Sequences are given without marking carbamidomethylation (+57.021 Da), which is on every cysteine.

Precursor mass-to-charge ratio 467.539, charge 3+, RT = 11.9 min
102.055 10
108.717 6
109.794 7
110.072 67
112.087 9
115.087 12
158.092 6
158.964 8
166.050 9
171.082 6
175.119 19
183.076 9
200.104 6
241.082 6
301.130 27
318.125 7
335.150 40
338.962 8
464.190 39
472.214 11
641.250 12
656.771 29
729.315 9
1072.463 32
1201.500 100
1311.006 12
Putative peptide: AQEERDAHECR
Match confidence: confident, 99%
Competing matches: none in contention
Chemical formula: C53H85N21O22S
Calculated monoisotopic mass: 1399.5899 Da
Source protein: Sulfide dehydrogenase subunit beta (sudB, A0A0B7GTU7)
Location: 263-273
Marked peaks: imm. E = 102.055; imm. H = 110.072; imm. R-NH3 = 112.087; y1-NH3+ = 158.092; y1+ = 175.119; b2-NH3+ = 183.076; b2+ = 200.104; y4++ = 301.130; y2-NH3+ = 318.125; y2+ = 335.150; y3+ = 464.190; y7++ = 472.214; y10-NH3++ = 656.771; b6+ = 729.315; y8+ = 1072.463; y9+ = 1201.500

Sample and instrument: Recorded for this sample: material: cell pellet. Digested with trypsin. The spectra were recorded on Q Exactive.